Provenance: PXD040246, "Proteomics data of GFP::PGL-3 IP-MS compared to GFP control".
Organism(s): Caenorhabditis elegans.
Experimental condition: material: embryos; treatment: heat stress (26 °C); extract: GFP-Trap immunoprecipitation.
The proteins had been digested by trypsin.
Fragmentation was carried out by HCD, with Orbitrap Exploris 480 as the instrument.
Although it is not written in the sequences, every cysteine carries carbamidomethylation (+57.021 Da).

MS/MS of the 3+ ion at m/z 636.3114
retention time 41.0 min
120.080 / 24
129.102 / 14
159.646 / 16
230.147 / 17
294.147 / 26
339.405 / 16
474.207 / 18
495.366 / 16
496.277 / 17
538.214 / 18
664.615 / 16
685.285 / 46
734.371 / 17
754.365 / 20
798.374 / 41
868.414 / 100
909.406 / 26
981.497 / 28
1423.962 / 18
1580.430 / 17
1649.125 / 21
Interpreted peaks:
mz,ion
294.147,y2 +M[Oxidation]K
538.214,y4 +ED
685.285,y5 +F
798.374,y6 +L
754.365,b6
868.414,b7 +N
981.497,b8 +I
129.102,y1-H2O
734.371,y6-CH4SO
909.406,y7-NH3
120.080,immonium F
Candidates, best first:
  ERPIEENIQLFEDM[Oxidation]K	99%
Modifications: oxidation on M14
Formula: C82H131N21O29S
Intensity explained: 67%
Bonds covered: 7 of 14
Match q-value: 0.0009
Source protein: Probable glutamine--tRNA ligase (qars-1, O62431)
Position in protein: 383-397
Protein's organism: Caenorhabditis elegans
Precursor neutral mass: 1905.912 Da
Order not fixed by the main ion series: E1-E6, E12-D13, M14-K15